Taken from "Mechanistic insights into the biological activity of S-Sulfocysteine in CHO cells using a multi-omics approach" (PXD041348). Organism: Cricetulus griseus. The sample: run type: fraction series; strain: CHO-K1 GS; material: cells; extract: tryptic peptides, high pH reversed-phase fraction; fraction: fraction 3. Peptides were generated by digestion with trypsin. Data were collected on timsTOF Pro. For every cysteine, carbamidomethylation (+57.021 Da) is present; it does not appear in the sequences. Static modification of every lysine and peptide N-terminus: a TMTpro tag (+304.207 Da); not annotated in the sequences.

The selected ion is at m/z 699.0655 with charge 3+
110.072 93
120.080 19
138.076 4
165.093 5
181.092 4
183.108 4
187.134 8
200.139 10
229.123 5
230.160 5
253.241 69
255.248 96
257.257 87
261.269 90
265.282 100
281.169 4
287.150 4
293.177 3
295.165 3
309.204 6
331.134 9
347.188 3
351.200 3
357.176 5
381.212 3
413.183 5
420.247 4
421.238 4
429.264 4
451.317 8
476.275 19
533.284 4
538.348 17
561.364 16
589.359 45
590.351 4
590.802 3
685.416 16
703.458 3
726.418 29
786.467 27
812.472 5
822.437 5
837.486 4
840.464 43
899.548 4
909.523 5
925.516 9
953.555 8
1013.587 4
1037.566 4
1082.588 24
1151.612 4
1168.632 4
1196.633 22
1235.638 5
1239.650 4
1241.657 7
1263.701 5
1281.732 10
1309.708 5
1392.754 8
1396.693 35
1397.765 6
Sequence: NGIHNLENITFSK (prob. 99%)
Precursor mass error: +1.3 ppm
Cleavages seen: 11 of 12
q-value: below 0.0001
Organism: Cricetulus griseus
Order taken from the database: N1-G2
Ions assigned:
110.072 93 immonium H
120.080 19 immonium F
138.076 4 unassigned
165.093 5 unassigned
181.092 4 unassigned
183.108 4 unassigned
187.134 8 unassigned
200.139 10 unassigned
229.123 5 unassigned
230.160 5 unassigned
253.241 69 unassigned
255.248 96 unassigned
257.257 87 unassigned
261.269 90 unassigned
265.282 100 unassigned
281.169 4 unassigned
287.150 4 unassigned
293.177 3 unassigned
295.165 3 unassigned
309.204 6 unassigned
331.134 9 unassigned
347.188 3 unassigned
351.200 3 unassigned
357.176 5 internal-NLE
381.212 3 unassigned
413.183 5 unassigned
420.247 4 unassigned
421.238 4 unassigned
429.264 4 unassigned
451.317 8 y1
476.275 19 b2
533.284 4 b7-17^2
538.348 17 y2
561.364 16 a3
589.359 45 b3
590.351 4 unassigned
590.802 3 unassigned
685.416 16 y3
703.458 3 unassigned
726.418 29 b4
786.467 27 y4
812.472 5 unassigned
822.437 5 unassigned
837.486 4 unassigned
840.464 43 b5
899.548 4 y5
909.523 5 unassigned
925.516 9 unassigned
953.555 8 b6
1013.587 4 y6
1037.566 4 unassigned
1082.588 24 b7
1151.612 4 unassigned
1168.632 4 a8
1196.633 22 b8
1235.638 5 unassigned
1239.650 4 unassigned
1241.657 7 unassigned
1263.701 5 unassigned
1281.732 10 unassigned
1309.708 5 b9
1392.754 8 b10-18
1396.693 35 unassigned
1397.765 6 unassigned